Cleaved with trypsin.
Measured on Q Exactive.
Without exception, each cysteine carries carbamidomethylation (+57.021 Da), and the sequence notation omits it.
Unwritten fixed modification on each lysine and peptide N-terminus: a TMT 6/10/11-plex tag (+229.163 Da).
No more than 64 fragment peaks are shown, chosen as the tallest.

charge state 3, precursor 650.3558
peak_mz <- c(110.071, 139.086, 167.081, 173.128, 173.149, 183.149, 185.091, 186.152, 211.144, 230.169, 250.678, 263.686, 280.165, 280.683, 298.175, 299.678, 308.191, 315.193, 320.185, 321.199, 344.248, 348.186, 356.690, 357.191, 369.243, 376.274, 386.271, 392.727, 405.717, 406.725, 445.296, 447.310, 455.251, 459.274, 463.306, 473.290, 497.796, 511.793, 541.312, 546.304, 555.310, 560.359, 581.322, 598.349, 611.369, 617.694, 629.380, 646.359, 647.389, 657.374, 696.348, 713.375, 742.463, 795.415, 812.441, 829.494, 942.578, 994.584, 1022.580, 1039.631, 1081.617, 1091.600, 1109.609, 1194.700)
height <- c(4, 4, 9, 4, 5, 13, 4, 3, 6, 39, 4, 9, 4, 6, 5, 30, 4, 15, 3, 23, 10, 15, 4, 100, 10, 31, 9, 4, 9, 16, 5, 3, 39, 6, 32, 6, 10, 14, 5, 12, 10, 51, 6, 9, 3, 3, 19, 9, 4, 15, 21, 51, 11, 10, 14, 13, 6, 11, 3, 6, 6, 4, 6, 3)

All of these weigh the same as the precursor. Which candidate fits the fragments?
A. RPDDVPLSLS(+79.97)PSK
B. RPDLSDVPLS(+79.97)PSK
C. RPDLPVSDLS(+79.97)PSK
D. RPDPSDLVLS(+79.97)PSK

Candidate A, RPDDVPLSLS(+79.97)PSK. b and y ions matched: 16 for A, 9 for B, 11 for C and 9 for D.

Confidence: 0.98
Assigned peaks:
376.274  y1 +K
463.306  y2 +S
560.359  y3 +P
280.683  y3++
386.271  b1 +R
598.349  b3 +PD
299.678  b3++
713.375  b4 +D
357.191  b4++
812.441  b5 +V
406.725  b5++
455.251  b6++ +P
1022.580  b7 +L
511.793  b7++
1109.609  b8 +S
555.310  b8++
445.296  y2-H2O
629.380  y4-H3PO4
315.193  y4-H3PO4++
742.463  y5-H3PO4
829.494  y6-H3PO4
942.578  y7-H3PO4
1039.631  y8-H3PO4
581.322  b3-NH3
696.348  b4-NH3
348.186  b4-H2O++
795.415  b5-NH3
1091.600  b8-H2O
546.304  b8-H2O++
646.359  b10-H3PO4++
994.584  a7
1081.617  a8
617.694  precursor-H3PO4+++
167.081  internal PS-H2O
183.149  internal PL-CO
185.091  internal PS
211.144  internal PL
280.165  internal PLS-H2O
298.175  internal PLS
230.169  intact tag